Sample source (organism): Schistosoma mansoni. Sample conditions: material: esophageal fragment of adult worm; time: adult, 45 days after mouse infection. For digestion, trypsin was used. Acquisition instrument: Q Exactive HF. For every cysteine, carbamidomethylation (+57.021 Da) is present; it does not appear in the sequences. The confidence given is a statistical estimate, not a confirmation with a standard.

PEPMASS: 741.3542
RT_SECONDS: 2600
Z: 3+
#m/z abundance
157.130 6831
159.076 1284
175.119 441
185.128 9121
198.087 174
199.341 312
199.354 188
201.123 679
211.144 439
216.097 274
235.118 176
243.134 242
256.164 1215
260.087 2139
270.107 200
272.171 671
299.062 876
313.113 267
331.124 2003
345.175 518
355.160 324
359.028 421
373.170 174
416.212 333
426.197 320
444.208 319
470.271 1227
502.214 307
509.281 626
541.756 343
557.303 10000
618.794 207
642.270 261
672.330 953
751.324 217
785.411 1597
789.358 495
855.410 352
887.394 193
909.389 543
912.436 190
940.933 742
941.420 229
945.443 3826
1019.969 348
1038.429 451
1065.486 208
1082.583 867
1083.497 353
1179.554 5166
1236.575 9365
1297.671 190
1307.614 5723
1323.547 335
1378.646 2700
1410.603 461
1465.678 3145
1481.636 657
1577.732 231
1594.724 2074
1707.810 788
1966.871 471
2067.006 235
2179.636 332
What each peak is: int AS = 159.076; y(1) = 175.119; b(2) = 185.128; int ASG-18 = 198.087; int ASG = 216.097; int PH = 235.118; int IE = 243.134; b(3) = 256.164; int SGD = 260.087; y(2) = 272.171; int ASGD = 331.124; int SGDI = 373.170; y(4) = 470.271; y(9)^2+ = 541.756; y(5) = 557.303; y(11)^2+ = 618.794; y(6) = 672.330; y(7) = 785.411; y(15)-17^2+ = 789.358; y(8) = 945.443; y(10) = 1179.554; y(11) = 1236.575; y(12) = 1307.614; y(13) = 1378.646; y(14) = 1465.678; y(15) = 1594.724; y(16) = 1707.810; y(19) = 1966.871
Peptide call: ALASGDIESAAGPHCLDSPTPR
Confidence in the match: 0.99
Competing matches: -
Formula: C92H148N28O34S
Precursor mass error: -1.2 ppm
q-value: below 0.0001
Taxon: Schistosoma mansoni